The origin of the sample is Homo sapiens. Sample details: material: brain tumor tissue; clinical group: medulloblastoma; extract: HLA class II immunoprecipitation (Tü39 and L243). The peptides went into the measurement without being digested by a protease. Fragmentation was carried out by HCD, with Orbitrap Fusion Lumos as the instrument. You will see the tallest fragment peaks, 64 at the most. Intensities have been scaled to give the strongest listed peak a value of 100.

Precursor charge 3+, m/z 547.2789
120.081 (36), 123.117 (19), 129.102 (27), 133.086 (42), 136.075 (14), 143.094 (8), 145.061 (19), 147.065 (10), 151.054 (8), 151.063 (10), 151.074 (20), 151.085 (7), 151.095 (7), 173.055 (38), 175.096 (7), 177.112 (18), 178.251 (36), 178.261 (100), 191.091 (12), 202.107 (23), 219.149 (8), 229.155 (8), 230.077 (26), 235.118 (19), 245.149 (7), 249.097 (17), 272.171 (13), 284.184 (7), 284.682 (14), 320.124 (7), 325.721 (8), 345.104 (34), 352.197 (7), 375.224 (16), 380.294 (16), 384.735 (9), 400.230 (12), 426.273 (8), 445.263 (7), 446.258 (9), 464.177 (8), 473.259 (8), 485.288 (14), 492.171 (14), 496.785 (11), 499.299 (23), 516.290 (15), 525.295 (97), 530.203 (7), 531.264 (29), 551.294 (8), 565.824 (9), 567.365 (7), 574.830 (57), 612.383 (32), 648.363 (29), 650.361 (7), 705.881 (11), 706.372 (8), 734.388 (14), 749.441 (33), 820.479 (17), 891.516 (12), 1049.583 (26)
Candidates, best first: {"DGGDFVGTAAHLVQPR": "99%"}
Matched intensity: 51%
Cleavages seen: 13 of 15
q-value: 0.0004
Protein: 2-hydroxyacyl-CoA lyase 2 (ILVBL, A1L0T0)
Precursor neutral mass: 1638.815 Da
Assigned peaks:
120.081 36 immonium F
123.117 19 unknown
129.102 27 unknown
133.086 42 unknown
136.075 14 unknown
143.094 8 unknown
145.061 19 a2
147.065 10 unknown
151.054 8 unknown
151.063 10 unknown
151.074 20 unknown
151.085 7 unknown
151.095 7 unknown
173.055 38 b2
175.096 7 unknown
177.112 18 unknown
178.251 36 unknown
178.261 100 unknown
191.091 12 unknown
202.107 23 unknown
219.149 8 unknown
229.155 8 unknown
230.077 26 b3
235.118 19 unknown
245.149 7 unknown
249.097 17 unknown
272.171 13 y2
284.184 7 unknown
284.682 14 unknown
320.124 7 GDF internal
325.721 8 unknown
345.104 34 b4
352.197 7 unknown
375.224 16 y6(2+)
380.294 16 unknown
384.735 9 unknown
400.230 12 y3
426.273 8 unknown
445.263 7 unknown
446.258 9 y8(2+)
464.177 8 a5
473.259 8 unknown
485.288 14 unknown
492.171 14 b5
496.785 11 y9(2+)
499.299 23 y4
516.290 15 y10-H2O(2+)
525.295 97 y10(2+)
530.203 7 unknown
531.264 29 unknown
551.294 8 unknown
565.824 9 y11-H2O(2+)
567.365 7 unknown
574.830 57 y11(2+)
612.383 32 y5
648.363 29 y12(2+)
650.361 7 unknown
705.881 11 y13(2+)
706.372 8 unknown
734.388 14 y14(2+)
749.441 33 y6
820.479 17 y7
891.516 12 y8
1049.583 26 y10